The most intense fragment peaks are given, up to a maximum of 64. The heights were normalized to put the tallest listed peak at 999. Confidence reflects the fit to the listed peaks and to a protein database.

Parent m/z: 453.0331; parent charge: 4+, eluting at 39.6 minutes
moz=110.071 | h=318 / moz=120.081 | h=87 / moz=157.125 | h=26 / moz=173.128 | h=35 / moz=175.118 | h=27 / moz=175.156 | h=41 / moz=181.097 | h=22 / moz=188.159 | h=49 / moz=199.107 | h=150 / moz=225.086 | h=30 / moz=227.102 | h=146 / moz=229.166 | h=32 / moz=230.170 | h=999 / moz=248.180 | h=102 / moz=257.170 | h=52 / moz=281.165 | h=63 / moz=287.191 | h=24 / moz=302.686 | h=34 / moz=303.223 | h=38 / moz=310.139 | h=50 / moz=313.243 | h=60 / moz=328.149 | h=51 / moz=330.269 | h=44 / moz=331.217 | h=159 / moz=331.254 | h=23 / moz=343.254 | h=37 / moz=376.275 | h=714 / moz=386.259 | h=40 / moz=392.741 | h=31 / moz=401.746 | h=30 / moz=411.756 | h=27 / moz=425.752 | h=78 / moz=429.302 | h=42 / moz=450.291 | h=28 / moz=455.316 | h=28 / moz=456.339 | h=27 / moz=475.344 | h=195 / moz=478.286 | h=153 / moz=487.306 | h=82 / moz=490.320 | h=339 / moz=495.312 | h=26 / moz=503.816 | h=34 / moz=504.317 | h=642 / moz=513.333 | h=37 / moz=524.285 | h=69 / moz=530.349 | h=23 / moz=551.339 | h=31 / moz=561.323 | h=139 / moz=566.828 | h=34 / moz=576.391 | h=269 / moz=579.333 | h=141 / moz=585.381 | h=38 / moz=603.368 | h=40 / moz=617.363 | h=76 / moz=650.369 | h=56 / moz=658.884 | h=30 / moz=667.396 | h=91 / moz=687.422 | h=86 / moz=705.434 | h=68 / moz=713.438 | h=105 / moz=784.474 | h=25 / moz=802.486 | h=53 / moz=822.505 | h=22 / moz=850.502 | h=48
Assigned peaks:
- imm F, 120.08
- PE-CO internal, 199.11
- PE internal, 227.10
- whole tag, 230.17
- a1, 303.22
- PET-H2O internal, 310.14
- PET internal, 328.15
- b1, 331.22
- y1, 376.28
- y5-H2O^2+, 392.74
- y5^2+, 401.75
- AK(+229.16) internal, 429.30
- a2, 450.29
- K(+229.16)P internal, 455.32
- y2, 475.34
- b2, 478.29
- b5-H2O^2+, 495.31
- b5^2+, 504.32
- TAK(+229.16) internal, 530.35
- a3, 551.34
- b3-H2O, 561.32
- y3, 576.39
- b3, 579.33
- b7^2+, 617.36
- b4, 650.37
- b8-H2O^2+, 658.88
- y4-H2O, 687.42
- y4, 705.43
- y5-H2O, 784.47
- y5, 802.49
Sequence: (+229.16)-TFTAK(+229.16)PETVK(+229.16) (confident)
Molecular formula: C75[13C]12H144N15[15N]3O22
Calculated monoisotopic mass: 1808.1016 Da
Mass error: +0.9 ppm
Matched intensity: 68%
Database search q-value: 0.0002
Precursor neutral mass: 1808.103 Da
Order not shown by the fragments: none

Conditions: For digestion, trypsin was used.